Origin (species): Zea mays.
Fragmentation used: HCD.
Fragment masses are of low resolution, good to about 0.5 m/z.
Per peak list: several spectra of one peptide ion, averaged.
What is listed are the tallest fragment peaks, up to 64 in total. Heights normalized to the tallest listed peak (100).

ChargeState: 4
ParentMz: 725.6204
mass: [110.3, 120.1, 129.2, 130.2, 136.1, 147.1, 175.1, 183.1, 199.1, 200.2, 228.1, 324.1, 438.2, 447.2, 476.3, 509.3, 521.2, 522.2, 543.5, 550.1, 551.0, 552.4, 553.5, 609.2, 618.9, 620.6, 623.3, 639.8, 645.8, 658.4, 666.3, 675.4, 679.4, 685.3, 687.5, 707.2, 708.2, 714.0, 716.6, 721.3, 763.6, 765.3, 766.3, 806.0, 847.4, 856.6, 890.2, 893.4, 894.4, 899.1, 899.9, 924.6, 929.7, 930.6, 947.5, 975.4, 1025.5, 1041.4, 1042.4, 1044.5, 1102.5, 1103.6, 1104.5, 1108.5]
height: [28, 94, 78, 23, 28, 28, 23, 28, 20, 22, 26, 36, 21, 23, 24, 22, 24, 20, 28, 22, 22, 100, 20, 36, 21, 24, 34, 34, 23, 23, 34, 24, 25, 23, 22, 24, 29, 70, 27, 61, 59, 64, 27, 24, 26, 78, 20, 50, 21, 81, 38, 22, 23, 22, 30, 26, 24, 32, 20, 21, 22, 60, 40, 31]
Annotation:
* 147.1 = y1 +K
* 666.3 = y5
* 765.3 = y6 +V
* 893.4 = y7 +K
* 447.2 = y7++
* 1103.6 = y9 +PI
* 714.0 = y12++ +HAD
* 763.6 = y13++ +V
* 509.3 = y13+++
* 856.6 = y15++ +GE
* 620.6 = y16+++ +F
* 658.4 = y18+++ +GG
* 1044.5 = y19++ +D
* 1102.5 = y20++ +D
* 924.6 = y25+++
* 550.1 = b5
* 1041.4 = b10
* 521.2 = b10++
* 623.3 = b12++ +FG
* 806.0 = b15++ +EVH
* 899.1 = b17++ +AD
* 947.5 = b18++ +P
* 847.4 = y15-H2O++
* 1108.5 = b21-H2O++
* 552.4 = y14+++ or y9++
* 721.3 = prec-H2O++++
* 120.1 = imm. F
* 766.3 = y6 iso1
* 894.4 = y7 iso1
* 1042.4 = b10 iso1
* 1104.5 = y9 iso1
Suggested sequence: KGHNIFDDGGFGEVHADPIKVERPHK
Estimated confidence: 0.99
Formula: C129H195N39O38 | Calculated mass: 2898.4525 Da | Share of listed intensity explained: 59% | Backbone bonds with an ion: 17 of 25